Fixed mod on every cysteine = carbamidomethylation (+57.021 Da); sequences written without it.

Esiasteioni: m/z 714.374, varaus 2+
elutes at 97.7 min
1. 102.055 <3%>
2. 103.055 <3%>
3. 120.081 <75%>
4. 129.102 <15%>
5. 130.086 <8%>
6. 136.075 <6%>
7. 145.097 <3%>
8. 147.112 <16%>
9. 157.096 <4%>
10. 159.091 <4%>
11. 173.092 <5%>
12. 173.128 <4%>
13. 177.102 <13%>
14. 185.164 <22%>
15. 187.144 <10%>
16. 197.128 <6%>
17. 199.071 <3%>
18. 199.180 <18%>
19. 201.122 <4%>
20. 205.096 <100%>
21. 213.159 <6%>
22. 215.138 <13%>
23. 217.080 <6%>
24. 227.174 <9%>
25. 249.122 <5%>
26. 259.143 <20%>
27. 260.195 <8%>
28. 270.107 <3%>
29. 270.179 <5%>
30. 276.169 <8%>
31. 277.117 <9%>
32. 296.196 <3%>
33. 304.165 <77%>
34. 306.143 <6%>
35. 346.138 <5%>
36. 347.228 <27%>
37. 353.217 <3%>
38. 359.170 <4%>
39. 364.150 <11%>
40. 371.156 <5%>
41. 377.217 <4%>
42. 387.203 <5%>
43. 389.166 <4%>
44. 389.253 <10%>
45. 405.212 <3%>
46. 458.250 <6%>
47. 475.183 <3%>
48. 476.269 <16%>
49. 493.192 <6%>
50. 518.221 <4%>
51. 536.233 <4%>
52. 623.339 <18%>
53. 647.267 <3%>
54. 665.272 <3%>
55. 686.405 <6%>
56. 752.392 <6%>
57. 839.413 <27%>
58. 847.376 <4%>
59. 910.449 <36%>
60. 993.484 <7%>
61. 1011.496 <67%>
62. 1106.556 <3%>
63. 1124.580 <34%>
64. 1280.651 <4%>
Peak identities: b2 at 205.096, b3 at 304.165, Imm-F at 120.081, y9 at 1011.496, y8 at 910.449, y10 at 1124.580, y7 at 839.413, y3 at 347.228, internal VI-CO at 185.164, y5 at 623.339, y1 at 147.112, y4 at 476.269, y1-H2O at 129.102, a2 at 177.102, internal IT at 215.138, internal SEF at 364.150, internal IT-CO at 187.144, internal EF at 277.117, y1-NH3 at 130.086, a3 at 276.169, y2 at 260.195, y9-H2O at 993.484, internal IT-H2O at 197.128, internal SE at 217.080, internal VI at 213.159, internal SEFE at 493.192, internal SEF-H2O at 346.138, internal EF-CO at 249.122, internal GVI at 270.179, internal TA at 173.092, internal GV at 157.096, internal SL at 201.122, internal SL-CO at 173.128, internal TASE at 389.166, Imm-E at 102.055, internal SE-H2O at 199.071, internal TA-CO at 145.097
What it could be:
  FGVITASEFESLK (confident)
Backbone bonds with an ion: 10 of 12 | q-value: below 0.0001 | Protein: Apolipoprotein Bb, tandem duplicate 1 isoform X1 (apobb.1, A0A8M2B7H0) | Position in protein: 3023-3035 | Organism: Danio rerio | Observed mass: 1426.733 Da | Residues whose order the peaks leave open: F1-G2, S7-E8

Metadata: The sample comes from Danio rerio. Sample details: material: whole larvae; time: 6 days post fertilization. The peptides come from proteins digested with trypsin. The spectra were recorded on Q Exactive.